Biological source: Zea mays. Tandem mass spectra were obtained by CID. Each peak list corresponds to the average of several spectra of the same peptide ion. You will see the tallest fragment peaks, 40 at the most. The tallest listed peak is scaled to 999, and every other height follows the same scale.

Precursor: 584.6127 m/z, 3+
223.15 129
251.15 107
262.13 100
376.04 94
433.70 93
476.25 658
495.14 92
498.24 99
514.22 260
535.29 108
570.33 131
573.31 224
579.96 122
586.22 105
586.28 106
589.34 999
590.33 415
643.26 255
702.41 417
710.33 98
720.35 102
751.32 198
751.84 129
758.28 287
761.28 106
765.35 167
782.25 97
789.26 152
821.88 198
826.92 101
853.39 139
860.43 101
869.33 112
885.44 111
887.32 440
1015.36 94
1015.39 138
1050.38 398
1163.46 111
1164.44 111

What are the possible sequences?
HLPQILYEDEDHDK
Probability: 99%

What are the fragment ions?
{"a2": 223.15, "b2": 251.15, "y2": 262.13, "b4": 476.25, "y4": 514.22, "b5": 589.34, "b5 iso1": 590.33, "y5": 643.26, "b6": 702.41, "y12^2": 751.32, "y6": 758.28, "y7-18": 869.33, "y7": 887.32, "y8": 1050.38, "y9": 1163.46}